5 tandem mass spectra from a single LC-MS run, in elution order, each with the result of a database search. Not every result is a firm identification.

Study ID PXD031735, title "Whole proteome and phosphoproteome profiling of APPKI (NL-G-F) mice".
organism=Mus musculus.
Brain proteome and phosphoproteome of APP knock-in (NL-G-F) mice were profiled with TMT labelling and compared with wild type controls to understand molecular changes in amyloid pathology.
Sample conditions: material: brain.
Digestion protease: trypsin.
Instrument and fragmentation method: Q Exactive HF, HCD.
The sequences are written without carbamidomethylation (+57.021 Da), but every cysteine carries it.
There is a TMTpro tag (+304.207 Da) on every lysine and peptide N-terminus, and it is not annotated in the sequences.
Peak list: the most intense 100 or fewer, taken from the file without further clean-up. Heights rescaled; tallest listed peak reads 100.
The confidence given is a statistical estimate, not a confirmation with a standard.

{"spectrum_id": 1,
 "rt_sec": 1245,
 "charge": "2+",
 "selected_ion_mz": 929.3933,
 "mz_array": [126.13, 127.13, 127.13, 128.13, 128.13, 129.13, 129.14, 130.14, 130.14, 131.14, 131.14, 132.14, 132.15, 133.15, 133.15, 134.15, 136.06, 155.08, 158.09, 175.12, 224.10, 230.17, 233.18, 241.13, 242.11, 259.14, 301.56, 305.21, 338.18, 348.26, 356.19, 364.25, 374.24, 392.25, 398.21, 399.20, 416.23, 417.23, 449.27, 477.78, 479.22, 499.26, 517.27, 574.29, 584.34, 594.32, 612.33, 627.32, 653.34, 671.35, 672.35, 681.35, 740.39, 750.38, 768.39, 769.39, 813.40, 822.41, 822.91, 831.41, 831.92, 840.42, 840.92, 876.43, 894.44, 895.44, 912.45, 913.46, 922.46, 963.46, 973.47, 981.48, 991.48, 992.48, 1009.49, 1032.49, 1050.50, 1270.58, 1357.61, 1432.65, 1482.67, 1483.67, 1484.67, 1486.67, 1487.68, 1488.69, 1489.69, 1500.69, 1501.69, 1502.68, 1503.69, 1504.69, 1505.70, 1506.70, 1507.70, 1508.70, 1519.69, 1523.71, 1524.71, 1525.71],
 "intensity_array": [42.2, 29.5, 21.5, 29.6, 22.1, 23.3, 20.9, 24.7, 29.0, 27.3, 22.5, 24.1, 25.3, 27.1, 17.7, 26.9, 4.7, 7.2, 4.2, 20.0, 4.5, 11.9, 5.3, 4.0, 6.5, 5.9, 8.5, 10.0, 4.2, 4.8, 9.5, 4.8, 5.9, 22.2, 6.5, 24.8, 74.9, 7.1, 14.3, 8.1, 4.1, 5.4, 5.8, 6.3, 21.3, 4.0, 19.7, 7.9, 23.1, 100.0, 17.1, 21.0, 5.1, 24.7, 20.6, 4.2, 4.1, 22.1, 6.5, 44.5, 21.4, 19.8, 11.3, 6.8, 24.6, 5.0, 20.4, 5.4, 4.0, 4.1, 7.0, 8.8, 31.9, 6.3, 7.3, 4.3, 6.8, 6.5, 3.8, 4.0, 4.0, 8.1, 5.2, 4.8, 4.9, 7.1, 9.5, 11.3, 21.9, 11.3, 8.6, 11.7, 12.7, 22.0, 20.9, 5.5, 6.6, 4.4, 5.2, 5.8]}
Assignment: SGYSS[+79.9663]PGS[+79.9663]PGTPGSR - possible, 45%; alternatively SGYS[+79.9663]SPGS[+79.9663]PGTPGSR - unlikely, 35%; alternatively SGYS[+79.9663]S[+79.9663]PGSPGTPGSR - unlikely, 15%
Same sequence; the site is what is uncertain.
Peak labels (first sequence): y7 671.35; y4 416.23; reporter 126.13; reporter 128.13; reporter 127.13; reporter 130.14; reporter 131.14; reporter 133.15; reporter 134.15; reporter 132.15; y4-NH3 399.20; reporter 130.14; y10-H3PO4 894.44; reporter 132.14; reporter 129.13; y7-H2O 653.34; reporter 131.14; b1 392.25; reporter 128.13; reporter 127.13; a3 584.34; b4-H2O 681.35; reporter 129.14; b5-H3PO4 768.39; y1 175.12; b3 612.33; reporter 133.15; y7 M+1 672.35; b2 449.27; cleaved tag 305.21; PG internal 155.08; y4 M+1 417.23; PGS internal 242.11; y4-H2O 398.21; y6 574.29; y5 517.27; y5-H2O 499.26; y10-H3PO4 M+1 895.44; a1 364.25; PGS-H2O internal 224.10; y1-NH3 158.09; b5-H3PO4 M+1 769.39; b7-H3PO4 922.46; b3-H2O 594.32

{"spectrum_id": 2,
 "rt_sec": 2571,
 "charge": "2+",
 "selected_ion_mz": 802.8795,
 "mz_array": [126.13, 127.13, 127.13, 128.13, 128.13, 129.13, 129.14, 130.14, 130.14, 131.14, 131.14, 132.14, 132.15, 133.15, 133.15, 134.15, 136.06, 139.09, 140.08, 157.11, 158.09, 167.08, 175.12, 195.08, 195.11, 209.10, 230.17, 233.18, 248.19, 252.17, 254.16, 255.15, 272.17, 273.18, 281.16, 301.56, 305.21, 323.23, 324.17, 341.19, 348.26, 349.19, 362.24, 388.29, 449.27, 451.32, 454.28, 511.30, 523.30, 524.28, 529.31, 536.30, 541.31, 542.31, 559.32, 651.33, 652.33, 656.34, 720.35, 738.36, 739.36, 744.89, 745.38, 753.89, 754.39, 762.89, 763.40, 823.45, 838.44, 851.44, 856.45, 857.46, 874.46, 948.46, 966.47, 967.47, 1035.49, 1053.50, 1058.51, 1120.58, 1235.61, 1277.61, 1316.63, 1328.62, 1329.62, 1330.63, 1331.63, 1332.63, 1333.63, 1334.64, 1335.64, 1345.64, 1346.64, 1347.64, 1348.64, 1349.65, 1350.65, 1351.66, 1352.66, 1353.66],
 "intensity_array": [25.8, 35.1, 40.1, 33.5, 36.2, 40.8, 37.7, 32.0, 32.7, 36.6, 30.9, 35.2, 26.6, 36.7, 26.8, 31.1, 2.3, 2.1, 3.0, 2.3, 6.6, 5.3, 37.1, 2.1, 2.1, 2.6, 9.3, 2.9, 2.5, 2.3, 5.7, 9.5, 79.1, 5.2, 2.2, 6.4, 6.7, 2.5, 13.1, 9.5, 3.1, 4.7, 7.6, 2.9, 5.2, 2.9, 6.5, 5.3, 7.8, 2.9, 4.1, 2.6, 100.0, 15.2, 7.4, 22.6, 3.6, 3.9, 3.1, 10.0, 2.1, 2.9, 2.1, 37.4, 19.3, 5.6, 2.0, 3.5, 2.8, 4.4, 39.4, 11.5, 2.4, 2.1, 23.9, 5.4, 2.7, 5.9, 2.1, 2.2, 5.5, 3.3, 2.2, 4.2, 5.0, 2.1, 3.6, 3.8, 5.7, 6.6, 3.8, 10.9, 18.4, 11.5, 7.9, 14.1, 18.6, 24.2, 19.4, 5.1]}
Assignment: GSSDSLDSLS[+79.9663]PR - confident, 99%
Peak labels: y5-H3PO4 541.31; y2 272.17; reporter 129.13; reporter 127.13; y8-H3PO4 856.45; reporter 129.14; parent-H3PO4^2 753.89; y1 175.12; reporter 133.15; reporter 131.14; reporter 128.13; reporter 132.14; reporter 127.13; reporter 128.13; reporter 130.14; reporter 130.14; reporter 134.15; reporter 131.14; reporter 133.15; reporter 132.15; reporter 126.13; b7 966.47; b4 651.33; parent-H3PO4^2 M+1 754.39; y5-H3PO4 M+1 542.31; y8-H3PO4 M+1 857.46; b5 738.36; y3-H3PO4 341.19; y2-NH3 255.15; b1 362.24; cleaved tag 305.21; y1-NH3 158.09; y4-H3PO4 454.28; b8 1053.50; y2-H2O 254.16; b10-H3PO4 1235.61; b7 M+1 967.47; y2 M+1 273.18; b2 449.27; b6 851.44; y6-H3PO4 656.34; b4 M+1 652.33; a6 823.45; b5-H2O 720.35; b8-H2O 1035.49; b3 536.30; y1-H2O 157.11; b7-H2O 948.46; b5 M+1 739.36; y10-H3PO4 1058.51

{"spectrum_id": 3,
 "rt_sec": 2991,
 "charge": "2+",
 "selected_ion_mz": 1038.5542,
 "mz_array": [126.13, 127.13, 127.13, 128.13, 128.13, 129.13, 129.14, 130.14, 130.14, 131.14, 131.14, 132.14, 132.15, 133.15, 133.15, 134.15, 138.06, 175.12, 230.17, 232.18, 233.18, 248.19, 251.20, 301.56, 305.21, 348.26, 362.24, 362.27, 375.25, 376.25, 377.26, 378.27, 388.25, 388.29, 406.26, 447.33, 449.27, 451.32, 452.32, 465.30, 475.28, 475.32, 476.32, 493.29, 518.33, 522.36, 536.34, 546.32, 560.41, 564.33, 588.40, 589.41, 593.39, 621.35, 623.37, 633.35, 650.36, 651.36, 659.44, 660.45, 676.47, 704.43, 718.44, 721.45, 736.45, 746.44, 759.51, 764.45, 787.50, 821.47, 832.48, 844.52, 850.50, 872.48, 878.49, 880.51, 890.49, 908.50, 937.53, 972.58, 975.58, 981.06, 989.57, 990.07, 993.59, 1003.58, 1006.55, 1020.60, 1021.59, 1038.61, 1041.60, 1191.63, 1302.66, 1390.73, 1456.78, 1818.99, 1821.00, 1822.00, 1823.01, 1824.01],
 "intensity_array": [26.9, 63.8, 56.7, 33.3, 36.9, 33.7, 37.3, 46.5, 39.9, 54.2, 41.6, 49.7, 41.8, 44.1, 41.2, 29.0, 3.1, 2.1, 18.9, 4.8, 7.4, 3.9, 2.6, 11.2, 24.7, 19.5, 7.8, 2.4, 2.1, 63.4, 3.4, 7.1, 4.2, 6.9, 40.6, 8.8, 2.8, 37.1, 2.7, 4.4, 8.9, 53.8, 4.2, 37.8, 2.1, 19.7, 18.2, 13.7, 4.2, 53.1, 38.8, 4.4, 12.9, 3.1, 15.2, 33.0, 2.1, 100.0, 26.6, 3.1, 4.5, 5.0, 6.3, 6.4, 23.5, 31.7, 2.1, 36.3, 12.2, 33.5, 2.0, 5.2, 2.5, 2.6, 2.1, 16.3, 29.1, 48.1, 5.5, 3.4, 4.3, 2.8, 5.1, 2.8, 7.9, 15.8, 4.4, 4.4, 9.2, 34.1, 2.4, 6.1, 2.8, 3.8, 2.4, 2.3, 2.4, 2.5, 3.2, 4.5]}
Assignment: AVLAQGQS[+79.9663]SEQAAK - confident, 98%
Peak labels: reporter 127.13; b1 376.25; reporter 127.13; reporter 131.14; b2 475.32; reporter 132.14; reporter 130.14; reporter 133.15; reporter 132.15; reporter 131.14; reporter 133.15; reporter 130.14; b3 588.40; reporter 129.14; y1 451.32; reporter 128.13; reporter 129.13; reporter 128.13; reporter 134.15; reporter 126.13; b4 659.44; cleaved tag 305.21; y2 522.36; a1 348.26; y3 593.39; b5 787.50; a2 447.33; y4 721.45; y9-H3PO4 1191.63; y6 937.53; b6 844.52; parent-H3PO4^2 989.57; y4-NH3 704.43; y7-H3PO4 1006.55; b3 M+1 589.41; a3 560.41; b2 M+1 476.32; y11-H3PO4 1390.73; b7 972.58; b1 M+1 377.26; b4 M+1 660.45; parent-H3PO4^2 M+1 990.07; y1 M+1 452.32; y5 850.50; b8-H3PO4 1041.60; b12-H3PO4 1456.78; a5 759.51; y5-H2O 832.48

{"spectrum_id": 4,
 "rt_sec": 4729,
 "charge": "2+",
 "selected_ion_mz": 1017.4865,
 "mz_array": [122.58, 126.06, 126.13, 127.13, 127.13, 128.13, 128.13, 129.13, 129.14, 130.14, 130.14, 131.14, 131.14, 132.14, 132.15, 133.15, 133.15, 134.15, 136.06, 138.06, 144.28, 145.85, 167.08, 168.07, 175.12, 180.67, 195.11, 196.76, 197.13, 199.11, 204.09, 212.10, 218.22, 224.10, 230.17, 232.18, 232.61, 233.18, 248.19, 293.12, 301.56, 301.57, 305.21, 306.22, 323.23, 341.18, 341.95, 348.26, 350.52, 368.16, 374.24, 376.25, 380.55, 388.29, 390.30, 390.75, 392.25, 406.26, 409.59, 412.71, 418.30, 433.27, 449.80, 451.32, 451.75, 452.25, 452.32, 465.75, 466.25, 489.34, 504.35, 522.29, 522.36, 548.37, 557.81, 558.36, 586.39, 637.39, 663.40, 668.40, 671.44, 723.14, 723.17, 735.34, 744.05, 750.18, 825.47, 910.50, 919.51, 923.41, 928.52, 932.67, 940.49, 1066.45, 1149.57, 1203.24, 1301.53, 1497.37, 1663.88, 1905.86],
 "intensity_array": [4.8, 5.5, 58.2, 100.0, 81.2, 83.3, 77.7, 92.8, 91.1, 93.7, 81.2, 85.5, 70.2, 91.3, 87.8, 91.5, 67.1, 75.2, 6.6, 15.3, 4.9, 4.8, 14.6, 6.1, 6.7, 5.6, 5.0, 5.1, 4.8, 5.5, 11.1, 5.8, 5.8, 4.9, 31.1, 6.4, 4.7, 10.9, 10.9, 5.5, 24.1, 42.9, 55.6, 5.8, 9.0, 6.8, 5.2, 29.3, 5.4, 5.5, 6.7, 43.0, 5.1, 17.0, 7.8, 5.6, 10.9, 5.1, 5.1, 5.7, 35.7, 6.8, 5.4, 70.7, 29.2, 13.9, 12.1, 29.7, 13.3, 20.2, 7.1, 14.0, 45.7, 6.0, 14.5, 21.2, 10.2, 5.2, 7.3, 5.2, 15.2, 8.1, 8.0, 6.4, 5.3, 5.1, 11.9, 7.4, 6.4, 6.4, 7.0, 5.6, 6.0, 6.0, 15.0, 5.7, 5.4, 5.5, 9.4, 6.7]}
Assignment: ALS[+79.9663]LS[+79.9663]SADSTDAK - possible, 50%; alternatively ALS[+79.9663]LSS[+79.9663]ADSTDAK - possible, 45%
Same sequence; the site is what is uncertain.
Peak labels (first sequence): reporter 127.13; reporter 130.14; reporter 129.13; reporter 133.15; reporter 132.14; reporter 129.14; reporter 132.15; reporter 131.14; reporter 128.13; reporter 127.13; reporter 130.14; reporter 128.13; reporter 134.15; y1 451.32; reporter 131.14; reporter 133.15; reporter 126.13; cleaved tag 305.21; y2 522.36; b1 376.25; a1 348.26; b3-H3PO4 558.36; b2 489.34; b4-H3PO4 671.44; y1 M+1 452.32; y5 825.47; y2-H2O 504.35; y6 940.49; cleaved tag M+1 306.22; y3 637.39

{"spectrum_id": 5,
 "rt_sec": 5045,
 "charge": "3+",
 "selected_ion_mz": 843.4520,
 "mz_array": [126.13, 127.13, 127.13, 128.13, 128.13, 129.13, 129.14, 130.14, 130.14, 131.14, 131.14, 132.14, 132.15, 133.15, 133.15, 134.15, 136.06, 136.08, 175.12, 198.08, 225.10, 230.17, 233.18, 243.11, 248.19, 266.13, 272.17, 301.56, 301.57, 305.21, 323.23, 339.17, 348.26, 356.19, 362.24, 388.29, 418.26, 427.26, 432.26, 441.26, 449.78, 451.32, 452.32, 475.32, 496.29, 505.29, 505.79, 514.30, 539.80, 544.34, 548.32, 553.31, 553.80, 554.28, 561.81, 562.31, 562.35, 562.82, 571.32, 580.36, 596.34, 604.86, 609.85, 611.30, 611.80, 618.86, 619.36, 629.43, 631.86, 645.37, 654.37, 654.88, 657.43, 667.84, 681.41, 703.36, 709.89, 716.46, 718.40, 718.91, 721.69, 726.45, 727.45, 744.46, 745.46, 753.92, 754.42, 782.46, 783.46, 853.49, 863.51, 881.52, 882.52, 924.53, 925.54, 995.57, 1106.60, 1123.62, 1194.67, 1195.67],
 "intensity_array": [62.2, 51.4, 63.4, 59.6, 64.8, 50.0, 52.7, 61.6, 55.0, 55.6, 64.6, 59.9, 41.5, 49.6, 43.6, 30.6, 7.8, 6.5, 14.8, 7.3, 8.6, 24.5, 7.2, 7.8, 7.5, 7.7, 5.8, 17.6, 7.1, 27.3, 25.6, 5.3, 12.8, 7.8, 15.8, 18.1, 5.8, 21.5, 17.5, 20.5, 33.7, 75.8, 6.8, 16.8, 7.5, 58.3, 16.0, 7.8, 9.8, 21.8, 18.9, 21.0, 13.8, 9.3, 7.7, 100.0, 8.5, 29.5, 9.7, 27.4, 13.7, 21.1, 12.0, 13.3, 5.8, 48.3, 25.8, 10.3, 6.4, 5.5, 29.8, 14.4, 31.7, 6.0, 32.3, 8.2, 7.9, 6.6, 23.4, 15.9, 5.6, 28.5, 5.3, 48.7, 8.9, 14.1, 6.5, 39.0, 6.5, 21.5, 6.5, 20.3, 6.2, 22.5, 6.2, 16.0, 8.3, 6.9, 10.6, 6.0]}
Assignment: GIS[+79.9663]LSHQNLAQAAATTEK - probable, 90%; alternatively GISLS[+79.9663]HQNLAQAAATTEK - unlikely, 10%
Same sequence; the site is what is uncertain.
Peak labels (first sequence): y8^2 562.31; y1 451.32; reporter 128.13; reporter 131.14; reporter 127.13; reporter 126.13; reporter 130.14; reporter 132.14; reporter 128.13; b7-H3PO4^2 505.29; reporter 131.14; reporter 130.14; reporter 129.14; reporter 127.13; reporter 129.13; reporter 133.15; b5-H3PO4 744.46; b9-H3PO4^2 618.86; reporter 133.15; reporter 132.15; y4 782.46; y3 681.41; b4-H3PO4 657.43; reporter 134.15; y10^2 654.37; y8^2 M+1 562.82; y2 580.36; cleaved tag 305.21; b9-H3PO4^2 M+1 619.36; b11-H3PO4^2 718.40; y6 924.53; b3-H3PO4 544.34; y5 853.49; y8-H2O^2 553.31; b6-H3PO4^2 441.26; b6-H3PO4 881.52; b2 475.32; y7 995.57; b7-H3PO4^2 M+1 505.79; b11-H3PO4^2 M+1 718.91; b1 362.24; y10^2 M+1 654.88; b12-H3PO4^2 753.92; b8^2 611.30; y9 1194.67; b7^2 554.28; b5-H3PO4 M+1 745.46; SH internal 225.10; y2-H2O 562.35; y8-NH3 1106.60; b10^2 703.36; QNL internal 356.19; QN internal 243.11; HQ internal 266.13; y8 1123.62; y1 M+1 452.32; y4 M+1 783.46; b12-H3PO4^2 M+1 754.42; b6-H3PO4 M+1 882.52; y6 M+1 925.54; b9^2 667.84; y9 M+1 1195.67; b8^2 M+1 611.80; y10-H2O^2 645.37